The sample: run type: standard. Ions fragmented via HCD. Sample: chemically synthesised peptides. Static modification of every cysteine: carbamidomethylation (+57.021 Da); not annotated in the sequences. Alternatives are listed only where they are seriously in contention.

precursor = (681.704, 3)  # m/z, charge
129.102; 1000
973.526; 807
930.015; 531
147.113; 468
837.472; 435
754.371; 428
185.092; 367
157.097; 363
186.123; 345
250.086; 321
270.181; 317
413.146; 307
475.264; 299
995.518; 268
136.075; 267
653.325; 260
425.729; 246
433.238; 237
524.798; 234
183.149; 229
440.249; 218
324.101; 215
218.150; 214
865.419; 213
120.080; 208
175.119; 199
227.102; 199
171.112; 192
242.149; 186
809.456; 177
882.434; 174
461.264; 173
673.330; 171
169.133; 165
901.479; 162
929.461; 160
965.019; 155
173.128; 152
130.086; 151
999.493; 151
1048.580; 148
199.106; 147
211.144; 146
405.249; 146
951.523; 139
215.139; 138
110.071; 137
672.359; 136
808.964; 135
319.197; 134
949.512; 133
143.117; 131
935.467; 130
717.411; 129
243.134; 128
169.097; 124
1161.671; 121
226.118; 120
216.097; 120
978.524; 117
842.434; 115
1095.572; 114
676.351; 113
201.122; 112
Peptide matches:
1) PSGQGPVRAVVLQTGYNTAK | very high, 99%
Mods: none | Elemental formula: C89H147N27O28 | Theoretical neutral mass: 2042.0909 Da | Share of listed intensity explained: 60% | Bond coverage: 14 of 19 | Measured neutral mass: 2042.090 Da
Ions assigned:
m/z 129.102: y1-H2O
m/z 973.526: y19++
m/z 930.015: y18++
m/z 147.113: y1
m/z 837.472: y16++
m/z 754.371: y7
m/z 185.092: b2
m/z 157.097: a2
m/z 270.181: internal-AVV
m/z 475.264: b10++
m/z 995.518: y9
m/z 136.075: immonium Y
m/z 653.325: y6
m/z 425.729: b9++
m/z 433.238: y4
m/z 524.798: b11++
m/z 218.150: y2
m/z 171.112: internal-AV
m/z 242.149: internal-LQ
m/z 882.434: y8
m/z 965.019: y19-NH3++
m/z 130.086: y1-NH3
m/z 1048.580: b11
m/z 808.964: y15++
m/z 319.197: y3
m/z 949.512: b10
m/z 143.117: internal-AV-CO
m/z 1161.671: b12
m/z 216.097: internal-NT
m/z 201.122: y2-NH3